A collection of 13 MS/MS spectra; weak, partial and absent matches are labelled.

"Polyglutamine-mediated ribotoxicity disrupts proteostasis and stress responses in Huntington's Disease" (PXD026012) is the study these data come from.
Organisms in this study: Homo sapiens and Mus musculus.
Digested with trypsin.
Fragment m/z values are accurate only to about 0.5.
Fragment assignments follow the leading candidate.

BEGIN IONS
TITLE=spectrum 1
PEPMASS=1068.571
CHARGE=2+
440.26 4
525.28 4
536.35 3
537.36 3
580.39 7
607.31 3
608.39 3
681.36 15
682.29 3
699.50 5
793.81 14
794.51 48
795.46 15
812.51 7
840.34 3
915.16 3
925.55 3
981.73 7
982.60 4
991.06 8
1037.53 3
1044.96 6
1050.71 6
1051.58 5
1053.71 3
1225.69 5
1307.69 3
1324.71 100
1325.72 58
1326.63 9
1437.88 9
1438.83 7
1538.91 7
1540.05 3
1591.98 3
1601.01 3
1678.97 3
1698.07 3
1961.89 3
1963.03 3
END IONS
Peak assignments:
536.35 → y4
607.31 → y5 +A
1324.71 → y11
1437.88 → y12 +L
1538.91 → y13 +T
440.26 → b4
699.50 → b7 +SAT
812.51 → b8 +L
1601.01 → b15
1307.69 → y11-NH3
1591.98 → y14-H2O
1678.97 → y15-H2O
580.39 → b6-H2O
681.36 → b7-H2O
794.51 → b8-H2O
682.29 → b7-H2O M+1
795.46 → b8-H2O M+1
1325.72 → y11 M+1
1438.83 → y12 M+1
1540.05 → y13 M+1
Proposed peptide: (carb)-LIGLSATLPNYEDVATFLR (prob. 0.35)

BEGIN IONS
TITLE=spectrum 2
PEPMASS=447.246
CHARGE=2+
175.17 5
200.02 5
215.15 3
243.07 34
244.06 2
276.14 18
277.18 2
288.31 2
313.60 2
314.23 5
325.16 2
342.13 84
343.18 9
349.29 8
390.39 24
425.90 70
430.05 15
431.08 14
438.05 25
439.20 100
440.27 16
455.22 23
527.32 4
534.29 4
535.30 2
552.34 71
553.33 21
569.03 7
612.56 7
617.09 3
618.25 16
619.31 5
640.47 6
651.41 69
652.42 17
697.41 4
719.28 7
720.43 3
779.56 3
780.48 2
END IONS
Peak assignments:
175.17 → y1 +R
276.14 → y2 +T
439.20 → y3 +Y
552.34 → y4 +I
651.41 → y5 +V
390.39 → y6²⁺ +Q
243.07 → b2 +(carb)-AQ
342.13 → b3 +V
455.22 → b4 +I
618.25 → b5 +Y
719.28 → b6 +T
534.29 → y4-H2O
325.16 → b3-NH3
215.15 → a2
314.23 → a3
438.05 → precursor-H2O²⁺
440.27 → y3 M+1
553.33 → y4 M+1
619.31 → b5 M+1
652.42 → y5 M+1
720.43 → b6 M+1
Proposed peptide: (carb)-AQVIYTR (prob. 0.90)
Modified residues: carbamylation on the N-terminus
Formula: C39H64N12O12
Theoretical neutral mass: 892.4767 Da

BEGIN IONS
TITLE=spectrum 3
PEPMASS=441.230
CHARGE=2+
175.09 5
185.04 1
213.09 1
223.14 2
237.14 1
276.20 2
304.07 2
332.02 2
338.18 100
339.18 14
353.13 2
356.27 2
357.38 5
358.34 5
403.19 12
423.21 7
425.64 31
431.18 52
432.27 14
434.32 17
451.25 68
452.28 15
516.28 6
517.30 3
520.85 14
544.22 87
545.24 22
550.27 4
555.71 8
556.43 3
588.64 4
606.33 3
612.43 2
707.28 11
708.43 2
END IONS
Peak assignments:
175.09 → y1 +R
338.18 → y2 +Y
451.25 → y3 +I
550.27 → y4 +V
357.38 → y5²⁺ +Y
431.18 → b4
544.22 → b5 +I
707.28 → b6 +Y
304.07 → a3
403.19 → a4
516.28 → a5
452.28 → y3 M+1
545.24 → b5 M+1
708.43 → b6 M+1
Proposed peptide: Q(-nh3)GYVIYR (prob. 0.70)

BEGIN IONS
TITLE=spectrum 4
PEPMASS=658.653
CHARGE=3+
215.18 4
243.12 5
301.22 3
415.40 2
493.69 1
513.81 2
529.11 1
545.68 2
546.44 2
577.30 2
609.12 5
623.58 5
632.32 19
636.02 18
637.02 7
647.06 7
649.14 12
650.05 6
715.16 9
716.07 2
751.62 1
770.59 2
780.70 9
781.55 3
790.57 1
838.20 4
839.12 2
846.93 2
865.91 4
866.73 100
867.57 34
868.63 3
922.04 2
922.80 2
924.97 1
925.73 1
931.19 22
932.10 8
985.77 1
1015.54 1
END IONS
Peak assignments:
609.12 → y10²⁺
715.16 → y12²⁺ +IV
780.70 → y13²⁺ +M
838.20 → y14²⁺ +D
866.73 → y15²⁺ +G
931.19 → y16²⁺ +E
243.12 → b2 +IE
546.44 → b5 +GDM
865.91 → b15²⁺
215.18 → a2
Proposed peptide: IEGDMIVC(cam)AAYAH(cam)ELPK (prob. 0.45); or IEGDMIVC(cam)AAYAHE(cam)LPK (prob. 0.25)
Too few site-determining ions to place the modification firmly.

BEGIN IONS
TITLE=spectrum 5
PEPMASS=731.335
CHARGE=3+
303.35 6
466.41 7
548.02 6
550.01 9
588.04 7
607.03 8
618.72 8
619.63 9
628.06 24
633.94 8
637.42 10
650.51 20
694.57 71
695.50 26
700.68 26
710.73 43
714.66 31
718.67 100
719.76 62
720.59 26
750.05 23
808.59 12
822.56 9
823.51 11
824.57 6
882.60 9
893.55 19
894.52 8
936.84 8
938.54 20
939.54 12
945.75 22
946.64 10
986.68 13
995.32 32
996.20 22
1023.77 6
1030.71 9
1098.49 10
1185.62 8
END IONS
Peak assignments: no assignments
Proposed peptide: no confident match

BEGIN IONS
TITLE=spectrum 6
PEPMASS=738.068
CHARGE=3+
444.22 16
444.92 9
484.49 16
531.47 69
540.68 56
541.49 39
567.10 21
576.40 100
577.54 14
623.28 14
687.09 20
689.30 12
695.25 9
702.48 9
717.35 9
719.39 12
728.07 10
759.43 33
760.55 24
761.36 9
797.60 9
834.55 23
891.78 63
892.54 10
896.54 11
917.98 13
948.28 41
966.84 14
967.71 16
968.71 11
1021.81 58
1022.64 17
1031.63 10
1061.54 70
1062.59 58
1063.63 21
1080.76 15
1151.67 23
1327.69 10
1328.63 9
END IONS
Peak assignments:
1061.54 → y10
531.47 → y10²⁺
567.10 → y11²⁺ +A
623.28 → y12²⁺ +L
1021.81 → y20²⁺
797.60 → b7
896.54 → b8 +V
967.71 → b9 +A
484.49 → b9²⁺
1080.76 → b10 +L
540.68 → b10²⁺
1151.67 → b11 +A
576.40 → b11²⁺
968.71 → b9 M+1
1062.59 → y10 M+1
Proposed peptide: (cam)-LSVLDLVVALAPC(cam)ADEAAISK (prob. 0.20); or LSVLD(cam)LVVALAPC(cam)ADEAAISK (prob. 0.05)
Too few site-determining ions to place the modification firmly.

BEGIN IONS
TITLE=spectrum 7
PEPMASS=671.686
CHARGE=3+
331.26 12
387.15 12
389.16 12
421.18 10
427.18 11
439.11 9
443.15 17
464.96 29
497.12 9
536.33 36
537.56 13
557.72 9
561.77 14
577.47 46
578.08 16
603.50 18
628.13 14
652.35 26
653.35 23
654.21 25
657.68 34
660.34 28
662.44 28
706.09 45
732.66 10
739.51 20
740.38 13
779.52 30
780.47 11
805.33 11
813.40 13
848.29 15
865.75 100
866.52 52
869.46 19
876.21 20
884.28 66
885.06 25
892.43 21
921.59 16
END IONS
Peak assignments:
389.16 → y3 +LTR
536.33 → y4 +F
779.52 → y6 +NE
892.43 → y7 +L
706.09 → y11²⁺
884.28 → y15²⁺
603.50 → b6
921.59 → b8 +FK(carb)
497.12 → b9²⁺ +A
561.77 → b10²⁺ +E
739.51 → b13²⁺ +LNE
813.40 → b14²⁺ +F
869.46 → b15²⁺ +L
780.47 → y6 M+1
Proposed peptide: FVADGIFK(carb)AELNEFLTR (prob. 0.85)
Modified residues: carbamylation on K8
Formula: C93H141N23O27
Theoretical neutral mass: 2012.0367 Da

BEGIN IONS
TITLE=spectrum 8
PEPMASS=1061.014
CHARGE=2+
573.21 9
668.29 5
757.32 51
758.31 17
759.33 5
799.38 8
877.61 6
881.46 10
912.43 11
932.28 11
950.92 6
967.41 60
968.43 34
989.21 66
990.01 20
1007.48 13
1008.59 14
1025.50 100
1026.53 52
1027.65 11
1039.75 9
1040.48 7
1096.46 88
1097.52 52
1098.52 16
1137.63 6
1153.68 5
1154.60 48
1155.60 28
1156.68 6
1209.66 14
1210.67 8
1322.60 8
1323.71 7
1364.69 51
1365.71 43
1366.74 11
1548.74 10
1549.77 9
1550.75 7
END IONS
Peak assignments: no assignments
Proposed peptide: unknown

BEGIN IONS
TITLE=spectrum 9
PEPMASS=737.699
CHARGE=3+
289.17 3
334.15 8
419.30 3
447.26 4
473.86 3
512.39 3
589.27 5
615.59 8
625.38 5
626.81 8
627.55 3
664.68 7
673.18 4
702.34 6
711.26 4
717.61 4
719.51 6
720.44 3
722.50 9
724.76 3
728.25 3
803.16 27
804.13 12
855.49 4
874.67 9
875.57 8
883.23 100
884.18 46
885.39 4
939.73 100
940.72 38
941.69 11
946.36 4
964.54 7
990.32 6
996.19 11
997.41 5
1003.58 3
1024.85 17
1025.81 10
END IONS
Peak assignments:
1003.58 → y8
615.59 → y10²⁺ +LI
673.18 → y11²⁺ +D
803.16 → y13²⁺ +ME
883.23 → y14²⁺ +C(cam)
939.73 → y15²⁺ +I
626.81 → y15³⁺
996.19 → y16²⁺ +I
1024.85 → y17²⁺ +G
334.15 → b3 +YGI
447.26 → b4 +I
419.30 → a4
Proposed peptide: YGIIC(cam)MEDLIH(cam)EIYTVGK (prob. 0.20); or YGIIC(cam)MEDLIHE(cam)IYTVGK (prob. 0.05); or YGIIC(cam)MED(cam)LIHEIYTVGK (prob. 0.05)
Too few site-determining ions to place the modification firmly.

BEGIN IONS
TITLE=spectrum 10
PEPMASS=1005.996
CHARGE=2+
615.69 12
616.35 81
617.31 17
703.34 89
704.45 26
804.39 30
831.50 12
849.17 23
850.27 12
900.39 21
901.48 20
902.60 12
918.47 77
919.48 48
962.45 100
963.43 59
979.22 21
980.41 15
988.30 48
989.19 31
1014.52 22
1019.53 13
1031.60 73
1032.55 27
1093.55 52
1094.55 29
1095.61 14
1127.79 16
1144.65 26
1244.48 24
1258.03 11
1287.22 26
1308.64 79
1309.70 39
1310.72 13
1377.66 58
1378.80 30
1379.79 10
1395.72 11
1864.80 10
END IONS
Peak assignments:
616.35 → y5
703.34 → y6 +S
804.39 → y7 +T
918.47 → y8 +N
1031.60 → y9 +L
1144.65 → y10 +L
1093.55 → b9
1308.64 → b11 +NT
1395.72 → b12 +S
1864.80 → b16
900.39 → y8-H2O
1014.52 → y9-NH3
962.45 → b8-H2O
1377.66 → b12-H2O
617.31 → y5 M+1
704.45 → y6 M+1
919.48 → y8 M+1
963.43 → b8-H2O M+1
1032.55 → y9 M+1
1094.55 → b9 M+1
1309.70 → b11 M+1
1378.80 → b12-H2O M+1
Proposed peptide: (carb)-IMEFTTTLLNTSPEGWK (prob. 0.35)

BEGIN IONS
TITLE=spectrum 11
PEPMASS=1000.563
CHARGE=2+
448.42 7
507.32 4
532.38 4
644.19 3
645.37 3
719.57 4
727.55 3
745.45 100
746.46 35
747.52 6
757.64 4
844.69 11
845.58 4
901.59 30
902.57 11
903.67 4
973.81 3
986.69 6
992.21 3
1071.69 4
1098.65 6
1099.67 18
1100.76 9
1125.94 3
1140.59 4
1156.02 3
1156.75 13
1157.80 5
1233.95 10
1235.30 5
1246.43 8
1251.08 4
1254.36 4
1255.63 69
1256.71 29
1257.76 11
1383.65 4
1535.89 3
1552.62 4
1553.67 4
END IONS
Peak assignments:
448.42 → y4
745.45 → y7 +PTV
844.69 → y8 +V
901.59 → y9 +G
757.64 → b6
986.69 → b9 +GDG
1099.67 → b10 +L
1156.75 → b11 +G
1255.63 → b12 +V
727.55 → y7-H2O
1535.89 → b15-NH3
746.46 → y7 M+1
845.58 → y8 M+1
902.57 → y9 M+1
1100.76 → b10 M+1
1157.80 → b11 M+1
1256.71 → b12 M+1
Proposed peptide: (carb)-NLILFLGDGLGVPTVTATR (prob. 0.40)

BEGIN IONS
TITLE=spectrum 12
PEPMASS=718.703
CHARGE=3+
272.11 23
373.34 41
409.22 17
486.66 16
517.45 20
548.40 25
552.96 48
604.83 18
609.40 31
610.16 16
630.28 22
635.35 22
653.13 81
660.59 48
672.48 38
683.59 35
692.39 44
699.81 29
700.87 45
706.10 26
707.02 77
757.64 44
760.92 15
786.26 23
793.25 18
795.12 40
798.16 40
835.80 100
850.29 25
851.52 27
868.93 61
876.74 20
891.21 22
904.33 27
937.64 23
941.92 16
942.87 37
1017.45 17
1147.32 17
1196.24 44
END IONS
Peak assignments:
272.11 → y2 +PR
548.40 → y4 +FE
635.35 → y5 +S
850.29 → y8 +GAS
937.64 → y9 +S
630.28 → y12²⁺ +AHI
757.64 → y15²⁺ +AAL
942.87 → y19²⁺
552.96 → b12²⁺
609.40 → b13²⁺ +I
653.13 → b14²⁺ +S
941.92 → b20²⁺
672.48 → b15-H2O²⁺
795.12 → b18-H2O²⁺
793.25 → y16²⁺ or y7
Proposed peptide: (carb)-GAVDALAAALAHISGASSFEPR (prob. 0.30)

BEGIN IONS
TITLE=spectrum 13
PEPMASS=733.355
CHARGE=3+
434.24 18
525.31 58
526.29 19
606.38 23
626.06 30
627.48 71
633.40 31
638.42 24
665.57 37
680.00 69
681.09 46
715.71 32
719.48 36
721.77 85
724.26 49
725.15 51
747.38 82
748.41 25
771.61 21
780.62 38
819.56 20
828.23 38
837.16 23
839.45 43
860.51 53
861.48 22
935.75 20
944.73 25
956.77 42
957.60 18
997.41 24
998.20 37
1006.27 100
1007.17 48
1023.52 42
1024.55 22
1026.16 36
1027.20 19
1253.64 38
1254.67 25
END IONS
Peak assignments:
525.31 → y4
638.42 → y5 +I
725.15 → y6 +S
839.45 → y7 +N
606.38 → y10²⁺ +ENE
956.77 → y16²⁺
1006.27 → y17²⁺ +V
944.73 → b17²⁺
997.41 → y17-H2O²⁺
526.29 → y4 M+1
Proposed peptide: SVVSLKN(deam)EEENENSISQYK (prob. 0.55); or SVVSLKNEEEN(deam)ENSISQYK (prob. 0.25); or SVVSLKNEEENENSISQYK selected as M+1 (prob. 0.05)